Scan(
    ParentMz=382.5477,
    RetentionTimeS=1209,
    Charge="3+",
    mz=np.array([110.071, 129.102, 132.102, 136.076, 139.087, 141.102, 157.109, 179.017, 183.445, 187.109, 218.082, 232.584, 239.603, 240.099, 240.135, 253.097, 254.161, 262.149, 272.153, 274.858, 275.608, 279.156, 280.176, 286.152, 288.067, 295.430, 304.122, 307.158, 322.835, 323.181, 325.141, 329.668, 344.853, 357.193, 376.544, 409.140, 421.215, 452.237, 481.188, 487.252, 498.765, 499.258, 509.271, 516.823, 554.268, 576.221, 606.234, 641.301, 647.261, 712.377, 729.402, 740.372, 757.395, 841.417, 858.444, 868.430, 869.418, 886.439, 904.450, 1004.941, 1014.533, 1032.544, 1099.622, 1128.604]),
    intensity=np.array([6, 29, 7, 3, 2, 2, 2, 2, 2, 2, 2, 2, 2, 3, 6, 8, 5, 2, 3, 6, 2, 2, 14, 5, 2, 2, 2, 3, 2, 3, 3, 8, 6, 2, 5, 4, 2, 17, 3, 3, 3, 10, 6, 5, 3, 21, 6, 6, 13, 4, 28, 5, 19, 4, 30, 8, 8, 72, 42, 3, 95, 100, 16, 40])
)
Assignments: 132.102: y1 +I | 286.152: b2 +RE | 329.668: b5++ +RES | 757.395: b6 +V | 886.439: b7 +E | 1014.533: b8 +K | 554.268: b4-NH3 | 641.301: b5-NH3 | 740.372: b6-NH3 | 868.430: b7-H2O | 869.418: b7-NH3 | 498.765: b8-H2O++ | 499.258: b8-NH3++ | 729.402: a6 | 858.444: a7 | 376.544: precursor-H2O+++
Candidate sequences:
#1 RERESVEKI | 99%
PTMs: none | Theoretical neutral mass: 1144.6200 Da | Share of listed intensity explained: 43% | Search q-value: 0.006 | Precursor neutral mass: 1144.621 Da

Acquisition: This sample is of Homo sapiens origin. Recorded for this sample: material: primary tumor tissue (large intestine); clinical group: mucinous adenocarcinoma; extract: HLA class I peptides (W6/32 immunoprecipitation). Data were acquired on peptides that had not been treated with a protease. Instrument | Orbitrap Ascend.